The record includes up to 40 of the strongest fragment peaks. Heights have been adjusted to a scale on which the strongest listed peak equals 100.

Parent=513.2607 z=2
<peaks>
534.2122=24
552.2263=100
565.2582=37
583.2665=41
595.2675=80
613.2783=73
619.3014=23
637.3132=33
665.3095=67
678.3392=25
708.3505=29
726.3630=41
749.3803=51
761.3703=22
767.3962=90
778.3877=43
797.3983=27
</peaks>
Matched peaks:
ion	m/z
y6	613.2783
y7 +L	726.3630
y8 +A	797.3983
b5	552.2263
b6 +I	665.3095
b7 +L	778.3877
y6-H2O	595.2675
y7-H2O	708.3505
b5-H2O	534.2122
a6	637.3132
Candidate: EVALDILASA, carrying an aluminium ion in place of three protons (+23.958 Da) at an undetermined site
Conf.: 0.90
Competing matches: none found
Measured neutral mass: 1024.507 Da

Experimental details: The material is from Arabidopsis thaliana. Sample details: strain: Col-0; time: 2.5 weeks growth; medium: soil, 16 hour photoperiod. Proteins were subjected to digestion with trypsin. Spectrometer: Q Exactive.